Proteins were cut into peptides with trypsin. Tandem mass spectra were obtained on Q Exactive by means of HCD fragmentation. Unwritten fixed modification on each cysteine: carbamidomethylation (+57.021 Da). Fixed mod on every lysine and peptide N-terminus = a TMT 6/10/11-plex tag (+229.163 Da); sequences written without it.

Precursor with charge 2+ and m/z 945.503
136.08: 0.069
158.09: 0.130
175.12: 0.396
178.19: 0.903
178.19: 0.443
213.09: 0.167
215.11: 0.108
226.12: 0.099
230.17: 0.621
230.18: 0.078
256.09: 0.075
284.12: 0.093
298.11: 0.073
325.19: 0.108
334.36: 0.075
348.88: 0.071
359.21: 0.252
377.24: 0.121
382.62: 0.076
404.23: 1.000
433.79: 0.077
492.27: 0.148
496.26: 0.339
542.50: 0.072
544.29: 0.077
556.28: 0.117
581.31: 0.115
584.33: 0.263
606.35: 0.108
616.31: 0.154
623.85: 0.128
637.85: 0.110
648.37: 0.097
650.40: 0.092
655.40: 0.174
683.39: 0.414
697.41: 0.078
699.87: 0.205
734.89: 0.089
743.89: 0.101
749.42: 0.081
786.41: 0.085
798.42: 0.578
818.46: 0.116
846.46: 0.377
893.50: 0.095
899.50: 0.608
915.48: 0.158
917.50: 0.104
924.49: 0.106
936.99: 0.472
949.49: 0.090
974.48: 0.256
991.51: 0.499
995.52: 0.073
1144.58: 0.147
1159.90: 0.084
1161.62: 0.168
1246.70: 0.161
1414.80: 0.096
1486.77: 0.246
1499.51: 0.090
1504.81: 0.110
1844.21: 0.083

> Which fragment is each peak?
158.09: y1-NH3, 175.12: y1, 213.09: int. PD, 215.11: y2-NH3, 230.17: cleaved tag, 284.12: int. PDA, 377.24: b1, 404.23: y4, 492.27: b2, 581.31: b8 2+, 616.31: y6, 637.85: b9 2+, 648.37: b3, 699.87: y13 2+, 734.89: b11-H2O 2+, 743.89: b11 2+, 786.41: y8, 899.50: y9, 936.99: p-NH3 2+, 974.48: b6-NH3, 991.51: b6, 1144.58: b8-NH3, 1161.62: b8, 1486.77: b11

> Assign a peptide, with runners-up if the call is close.
FDREVDIGIPDATGR
Confidence: 0.99

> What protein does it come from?
Transitional endoplasmic reticulum ATPase (VCP, P55072), residues 363 to 377.

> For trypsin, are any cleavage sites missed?
1, namely after R3.

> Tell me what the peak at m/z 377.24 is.
m/z 377.24 is identified as b1, representing the first residue (F), charge 1+.